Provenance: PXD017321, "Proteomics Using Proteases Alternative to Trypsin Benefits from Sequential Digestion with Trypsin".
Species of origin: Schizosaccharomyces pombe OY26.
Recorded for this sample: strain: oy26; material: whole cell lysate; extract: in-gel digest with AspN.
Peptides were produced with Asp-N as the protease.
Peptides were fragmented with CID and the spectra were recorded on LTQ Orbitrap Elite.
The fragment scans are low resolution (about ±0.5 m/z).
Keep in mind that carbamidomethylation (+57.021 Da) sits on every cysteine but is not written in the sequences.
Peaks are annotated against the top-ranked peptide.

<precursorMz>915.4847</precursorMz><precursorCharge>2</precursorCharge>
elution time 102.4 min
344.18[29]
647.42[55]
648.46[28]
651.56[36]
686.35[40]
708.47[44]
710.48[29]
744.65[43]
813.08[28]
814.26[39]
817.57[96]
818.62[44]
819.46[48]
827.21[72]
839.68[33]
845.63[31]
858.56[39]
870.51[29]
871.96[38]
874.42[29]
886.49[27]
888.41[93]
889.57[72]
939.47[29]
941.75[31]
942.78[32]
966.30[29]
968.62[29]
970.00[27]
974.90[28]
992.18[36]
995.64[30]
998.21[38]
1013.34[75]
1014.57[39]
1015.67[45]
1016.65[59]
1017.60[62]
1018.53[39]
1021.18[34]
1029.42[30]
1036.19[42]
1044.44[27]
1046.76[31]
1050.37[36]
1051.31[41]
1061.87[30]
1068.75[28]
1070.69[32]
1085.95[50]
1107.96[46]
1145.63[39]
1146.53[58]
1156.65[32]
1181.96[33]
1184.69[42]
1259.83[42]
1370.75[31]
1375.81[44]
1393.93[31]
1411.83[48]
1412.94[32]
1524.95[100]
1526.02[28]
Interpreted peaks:
647.42: y5
817.57: y7 +GI
888.41: y8 +A
1016.65: y9 +K
1145.63: y10 +E
344.18: b3 +DEV
814.26: b7
1070.69: b10 +KAG
870.51: y8-H2O
648.46: y5 isotope
818.62: y7 isotope
Proposed sequence: DEVLDLEKAGIKVIQC (prob. 90%)
Modifications: only the fixed ones | Elemental formula: C79H136N20O27S | Calculated monoisotopic mass: 1828.9605 Da | Precursor error: -3.1 ppm | Bonds covered: 7 of 15 | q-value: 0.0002 | Protein match: Probable 5-methyltetrahydropteroyltriglutamate--homocysteine methyltransferase (met26, Q9UT19) | Location: 594-609 | Organism: Schizosaccharomyces pombe | Neutral mass: 1828.955 Da | Stretches of unproven order: D1-V3, L4-L6, K12-C16